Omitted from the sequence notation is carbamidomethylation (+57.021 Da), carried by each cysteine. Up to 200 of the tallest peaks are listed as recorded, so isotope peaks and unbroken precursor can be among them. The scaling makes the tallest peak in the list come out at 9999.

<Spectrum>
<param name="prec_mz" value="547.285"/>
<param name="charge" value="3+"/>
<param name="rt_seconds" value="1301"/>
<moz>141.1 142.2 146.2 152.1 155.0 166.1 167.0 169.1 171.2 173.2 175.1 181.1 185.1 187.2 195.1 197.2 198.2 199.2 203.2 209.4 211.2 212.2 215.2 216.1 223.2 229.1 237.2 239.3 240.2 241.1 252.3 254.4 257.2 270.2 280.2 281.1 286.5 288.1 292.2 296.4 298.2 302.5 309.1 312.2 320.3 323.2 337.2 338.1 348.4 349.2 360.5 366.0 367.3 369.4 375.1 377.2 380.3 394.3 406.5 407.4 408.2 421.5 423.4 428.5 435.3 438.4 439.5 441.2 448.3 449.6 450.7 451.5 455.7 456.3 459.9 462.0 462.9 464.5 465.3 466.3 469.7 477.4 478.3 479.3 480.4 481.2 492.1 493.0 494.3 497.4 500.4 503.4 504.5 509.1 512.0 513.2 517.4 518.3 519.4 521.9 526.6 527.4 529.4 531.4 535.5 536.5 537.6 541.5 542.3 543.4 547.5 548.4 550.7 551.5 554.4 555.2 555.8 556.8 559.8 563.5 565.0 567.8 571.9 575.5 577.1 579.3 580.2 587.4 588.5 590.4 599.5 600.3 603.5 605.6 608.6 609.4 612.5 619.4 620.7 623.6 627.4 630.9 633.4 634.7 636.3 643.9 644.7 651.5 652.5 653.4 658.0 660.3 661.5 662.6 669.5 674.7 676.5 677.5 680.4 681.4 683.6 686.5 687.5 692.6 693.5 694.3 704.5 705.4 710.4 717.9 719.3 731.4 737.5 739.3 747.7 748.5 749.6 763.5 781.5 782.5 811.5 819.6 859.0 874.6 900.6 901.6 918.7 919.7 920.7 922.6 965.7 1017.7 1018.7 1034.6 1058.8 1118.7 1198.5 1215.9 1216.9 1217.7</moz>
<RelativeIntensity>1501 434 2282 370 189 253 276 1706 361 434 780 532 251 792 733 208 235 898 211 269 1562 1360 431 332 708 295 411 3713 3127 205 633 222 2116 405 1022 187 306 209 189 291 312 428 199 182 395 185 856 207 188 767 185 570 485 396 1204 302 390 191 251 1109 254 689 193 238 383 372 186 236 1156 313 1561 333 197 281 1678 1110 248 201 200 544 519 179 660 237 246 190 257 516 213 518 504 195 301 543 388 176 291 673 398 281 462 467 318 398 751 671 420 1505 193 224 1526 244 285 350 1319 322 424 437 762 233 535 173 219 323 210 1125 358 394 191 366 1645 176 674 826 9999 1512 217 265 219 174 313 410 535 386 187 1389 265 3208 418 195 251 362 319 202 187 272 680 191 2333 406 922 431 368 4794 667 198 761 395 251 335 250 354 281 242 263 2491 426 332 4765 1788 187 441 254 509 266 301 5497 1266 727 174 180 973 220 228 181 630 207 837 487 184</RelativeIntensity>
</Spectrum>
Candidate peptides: {"QQPAPTVHTTTTTTR": "99%"}
Modifications: none
Elemental formula: C68H114N22O25
Intensity explained: 39%
Taxon: Deinococcus radiodurans
Measured neutral mass: 1638.833 Da
What each peak is:
175.1,y1+
377.2,y3+
478.3,y4+
579.3,y5+
680.4,y6+
781.5,y7+
918.7,y8+
459.9,y8++
1017.7,y9+
1118.7,y10+
1215.9,y11+
608.6,y11++
643.9,y12++
692.6,y13++
462.0,y13+++
257.2,b2+
599.5,y11-H2O++
239.3,b2-H2O+
337.2,b3-NH3+
407.4,b4-H2O+
541.5,parent-H2O+++
479.3,y4+ M+1
580.2,y5+ M+1
681.4,y6+ M+1
782.5,y7+ M+1
919.7,y8+ M+1
1018.7,y9+ M+1
1216.9,y11+ M+1

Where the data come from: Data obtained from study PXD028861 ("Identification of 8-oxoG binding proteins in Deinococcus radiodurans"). The material is from Deinococcus radiodurans R1 = ATCC 13939 = DSM 20539. Conditions of this sample: strain: R1 (ATCC 13939); material: whole-cell lysate; genotype: wild type; treatment: 8-oxoG-modified RNA bait; medium: TGY; time: harvested at OD600 0.8; extract: RNA affinity pull-down eluate. Proteolysis: trypsin. Ion dissociation was performed by HCD. Fragment m/z values are accurate only to about 0.5.